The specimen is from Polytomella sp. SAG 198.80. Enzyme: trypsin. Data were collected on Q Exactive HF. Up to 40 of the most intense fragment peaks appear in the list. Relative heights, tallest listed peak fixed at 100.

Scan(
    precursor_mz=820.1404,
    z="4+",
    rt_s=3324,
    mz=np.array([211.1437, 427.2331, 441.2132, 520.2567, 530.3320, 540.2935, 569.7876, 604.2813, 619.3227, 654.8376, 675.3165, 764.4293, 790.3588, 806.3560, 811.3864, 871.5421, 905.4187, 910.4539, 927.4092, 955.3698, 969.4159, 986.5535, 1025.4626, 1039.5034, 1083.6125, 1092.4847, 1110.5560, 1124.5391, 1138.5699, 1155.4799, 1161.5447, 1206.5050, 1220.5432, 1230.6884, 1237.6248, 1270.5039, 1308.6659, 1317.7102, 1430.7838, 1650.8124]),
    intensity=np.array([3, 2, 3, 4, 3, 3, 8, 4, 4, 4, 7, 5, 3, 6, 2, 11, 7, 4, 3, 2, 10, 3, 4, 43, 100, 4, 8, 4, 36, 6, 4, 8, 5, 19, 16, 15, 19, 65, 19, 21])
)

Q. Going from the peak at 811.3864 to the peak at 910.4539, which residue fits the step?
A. A residue mass of 99.0684, that of valine (V), matches the observed gap of 99.0675.

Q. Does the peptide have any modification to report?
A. Yes, it is modified: oxidation on M26.

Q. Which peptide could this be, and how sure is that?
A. IAEERPDVEVVAINDPFIDGEYMAYM(ox)FK 0.99

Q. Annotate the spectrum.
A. y3 = 441.2132, b9 2+ = 520.2567, b10 2+ = 569.7876, y4 = 604.2813, b11 2+ = 619.3227, b12 2+ = 654.8376, y5 = 675.3165, y6 = 806.3560, b7 = 811.3864, y7-CH4SO = 905.4187, b8 = 910.4539, y7 = 969.4159, b9 = 1039.5034, b10 = 1138.5699, y9 = 1155.4799, y10-CH4SO = 1206.5050, b11 = 1237.6248, y10 = 1270.5039, b12 = 1308.6659, b15 = 1650.8124